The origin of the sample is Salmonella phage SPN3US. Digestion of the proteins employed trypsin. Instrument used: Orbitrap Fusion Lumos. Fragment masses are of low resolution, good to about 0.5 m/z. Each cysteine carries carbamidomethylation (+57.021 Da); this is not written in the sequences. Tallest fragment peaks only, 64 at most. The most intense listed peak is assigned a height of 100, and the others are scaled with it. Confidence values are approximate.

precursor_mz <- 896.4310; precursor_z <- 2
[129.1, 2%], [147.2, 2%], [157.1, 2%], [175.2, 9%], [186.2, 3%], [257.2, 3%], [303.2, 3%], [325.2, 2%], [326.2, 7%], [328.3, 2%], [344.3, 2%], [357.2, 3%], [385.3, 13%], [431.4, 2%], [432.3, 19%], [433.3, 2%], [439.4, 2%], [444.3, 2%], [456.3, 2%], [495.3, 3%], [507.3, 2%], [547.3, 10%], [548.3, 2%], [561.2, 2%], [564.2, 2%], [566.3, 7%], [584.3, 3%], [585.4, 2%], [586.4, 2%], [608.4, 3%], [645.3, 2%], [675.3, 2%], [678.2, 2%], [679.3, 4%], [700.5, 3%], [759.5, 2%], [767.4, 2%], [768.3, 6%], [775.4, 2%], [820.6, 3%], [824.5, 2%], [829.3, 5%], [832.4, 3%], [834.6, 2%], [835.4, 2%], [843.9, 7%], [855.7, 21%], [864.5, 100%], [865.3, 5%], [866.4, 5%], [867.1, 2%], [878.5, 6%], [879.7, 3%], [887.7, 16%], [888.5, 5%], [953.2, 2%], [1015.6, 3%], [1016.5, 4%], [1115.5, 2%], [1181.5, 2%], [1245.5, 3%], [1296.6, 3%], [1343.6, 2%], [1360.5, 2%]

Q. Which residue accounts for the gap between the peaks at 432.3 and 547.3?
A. Observed difference: 115.0. Matching residue: aspartate (D). Residue mass: 115.0.

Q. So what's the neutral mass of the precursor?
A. Computed: 1790.847 Da. Method: (m/z − 1.00728) × 2.

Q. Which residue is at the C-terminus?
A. R (arginine).

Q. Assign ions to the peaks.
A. a1 = 129.1; y1-H2O = 157.1; y1 = 175.2; a3 = 357.2; b3 = 385.3; y3 = 432.3; y3 13C = 433.3; y4 = 547.3; y4 13C = 548.3; y6 = 775.4; precursor-H2O^2+ = 887.7; y8-H2O = 1015.6; y8-NH3 = 1016.5; b11-NH3 = 1343.6; b11 = 1360.5

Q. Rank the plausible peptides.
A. RLDM[Oxidation]LNEELDDKER (almost certain)

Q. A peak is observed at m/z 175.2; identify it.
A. Identity of m/z 175.2: y1 - the last residue (R), charge 1+.

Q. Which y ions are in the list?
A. y1, y3, y4 and y6.